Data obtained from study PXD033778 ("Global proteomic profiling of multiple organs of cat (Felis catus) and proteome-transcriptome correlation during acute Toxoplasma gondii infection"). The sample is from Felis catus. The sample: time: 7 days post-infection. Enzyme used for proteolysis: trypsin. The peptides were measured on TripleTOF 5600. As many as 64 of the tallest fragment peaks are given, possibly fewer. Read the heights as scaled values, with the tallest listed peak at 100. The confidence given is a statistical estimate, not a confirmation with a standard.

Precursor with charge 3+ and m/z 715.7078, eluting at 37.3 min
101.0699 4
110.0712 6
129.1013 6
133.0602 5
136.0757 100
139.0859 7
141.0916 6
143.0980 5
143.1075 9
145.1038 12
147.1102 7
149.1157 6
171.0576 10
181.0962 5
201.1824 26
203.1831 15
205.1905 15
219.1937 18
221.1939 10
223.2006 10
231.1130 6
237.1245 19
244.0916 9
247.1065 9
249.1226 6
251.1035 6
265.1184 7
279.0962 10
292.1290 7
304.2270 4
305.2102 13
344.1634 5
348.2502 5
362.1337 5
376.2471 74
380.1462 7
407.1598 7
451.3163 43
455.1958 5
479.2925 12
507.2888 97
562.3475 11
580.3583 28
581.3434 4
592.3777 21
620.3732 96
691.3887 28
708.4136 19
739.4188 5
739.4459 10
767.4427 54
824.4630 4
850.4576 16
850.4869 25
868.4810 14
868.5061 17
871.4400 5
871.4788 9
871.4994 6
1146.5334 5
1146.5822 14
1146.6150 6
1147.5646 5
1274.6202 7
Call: [iTRAQ8plex]-AMLFTYDQYQEK[iTRAQ8plex]
Match confidence: firm
Formula: C84[13C]14H149N21[15N]2O28S
Calculated monoisotopic mass: 2144.1074 Da
Precursor mass error: -2.7 ppm
Bonds covered: 10 of 11
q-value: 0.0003
Neutral mass: 2144.102 Da
Order not fixed by the main ion series: Y6-D7
Peaks accounted for: immonium Q (101.07); immonium Y (136.08); internal FT-H2O (231.11); internal TY-CO (237.12); internal DQ (244.09); internal TY-H2O (247.11); internal FT (249.12); internal YD-CO (251.10); internal TY (265.12); internal YD (279.10); internal QY (292.13); tag ion (305.21); a1 (348.25); internal TYD-H2O (362.13); b1 (376.25); internal TYD (380.15); y1 (451.32); a2 (479.29); b2 (507.29); y2-H2O (562.35); y2 (580.36); a3 (592.38); b3 (620.37); y3-NH3 (691.39); y3 (708.41); a4 (739.45); b4 (767.44); b5-H2O (850.49); b5 (868.48); y4 (871.48); b7 (1146.58); b8 (1274.62)